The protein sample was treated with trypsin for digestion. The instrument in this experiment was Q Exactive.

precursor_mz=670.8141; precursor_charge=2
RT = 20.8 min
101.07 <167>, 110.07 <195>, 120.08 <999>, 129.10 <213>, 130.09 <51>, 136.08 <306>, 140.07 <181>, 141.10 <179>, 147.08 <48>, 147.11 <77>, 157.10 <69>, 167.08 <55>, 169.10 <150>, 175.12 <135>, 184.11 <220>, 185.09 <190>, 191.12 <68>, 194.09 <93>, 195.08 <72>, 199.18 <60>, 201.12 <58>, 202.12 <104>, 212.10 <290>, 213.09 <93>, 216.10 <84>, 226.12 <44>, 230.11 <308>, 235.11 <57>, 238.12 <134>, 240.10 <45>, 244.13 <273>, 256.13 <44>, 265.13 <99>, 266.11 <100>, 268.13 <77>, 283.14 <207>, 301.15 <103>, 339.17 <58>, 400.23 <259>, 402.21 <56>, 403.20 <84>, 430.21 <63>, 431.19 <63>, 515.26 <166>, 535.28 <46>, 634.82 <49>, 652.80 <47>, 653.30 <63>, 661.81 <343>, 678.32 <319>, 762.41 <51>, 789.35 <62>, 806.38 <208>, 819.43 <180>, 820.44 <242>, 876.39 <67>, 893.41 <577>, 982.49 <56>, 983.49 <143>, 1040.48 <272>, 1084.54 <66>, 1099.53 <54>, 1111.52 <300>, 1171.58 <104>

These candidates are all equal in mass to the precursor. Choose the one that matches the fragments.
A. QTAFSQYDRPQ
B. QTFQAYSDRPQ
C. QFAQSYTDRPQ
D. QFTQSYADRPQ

Candidate A.

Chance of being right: 99%
Identified fragments:
m/z 120.08: imm. F
m/z 893.41: y7
m/z 661.81: prec-H2O++
m/z 678.32: y5
m/z 230.11: b2
m/z 136.08: imm. Y
m/z 1111.52: y9
m/z 212.10: b2-H2O
m/z 244.13: y2
m/z 1040.48: y8
m/z 400.23: y3
m/z 806.38: y6
m/z 283.14: b3-H2O
m/z 101.07: a1
m/z 515.26: y4
m/z 202.12: a2
m/z 301.15: b3
m/z 213.09: b2-NH3
m/z 216.10: internal-SQ
m/z 430.21: b4-H2O
m/z 431.19: b4-NH3
m/z 789.35: y6-NH3
m/z 235.11: internal-FS
m/z 147.08: y1
m/z 226.12: y2-H2O